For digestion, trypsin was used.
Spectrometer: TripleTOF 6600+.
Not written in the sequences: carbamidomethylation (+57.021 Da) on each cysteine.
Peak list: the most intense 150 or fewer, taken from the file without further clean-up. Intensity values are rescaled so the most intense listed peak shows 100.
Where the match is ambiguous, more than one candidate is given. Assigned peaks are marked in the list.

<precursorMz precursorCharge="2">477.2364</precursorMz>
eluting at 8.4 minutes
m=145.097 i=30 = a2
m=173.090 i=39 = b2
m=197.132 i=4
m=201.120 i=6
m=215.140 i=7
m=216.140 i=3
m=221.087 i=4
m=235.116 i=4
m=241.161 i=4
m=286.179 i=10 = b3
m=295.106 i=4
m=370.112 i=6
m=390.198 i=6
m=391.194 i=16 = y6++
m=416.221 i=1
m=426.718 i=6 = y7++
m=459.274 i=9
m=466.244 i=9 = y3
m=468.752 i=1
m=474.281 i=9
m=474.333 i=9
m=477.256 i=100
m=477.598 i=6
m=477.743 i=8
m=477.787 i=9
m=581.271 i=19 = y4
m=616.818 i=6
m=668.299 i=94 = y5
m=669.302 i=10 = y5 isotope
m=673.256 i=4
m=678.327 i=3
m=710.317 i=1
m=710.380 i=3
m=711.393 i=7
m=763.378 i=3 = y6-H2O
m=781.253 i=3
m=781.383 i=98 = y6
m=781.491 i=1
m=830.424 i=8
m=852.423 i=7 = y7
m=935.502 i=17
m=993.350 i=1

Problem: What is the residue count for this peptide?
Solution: Residues: 8.

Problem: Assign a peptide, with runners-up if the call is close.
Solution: {"TAISDQYR": 0.99}

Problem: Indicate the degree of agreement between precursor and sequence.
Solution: The calculated value is m/z 477.2380, and the resulting error is -3.3 ppm.

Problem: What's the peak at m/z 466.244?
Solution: m/z 466.244 = y3; the last 3 residues (QYR), charge 1+.

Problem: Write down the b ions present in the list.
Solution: b2 and b3.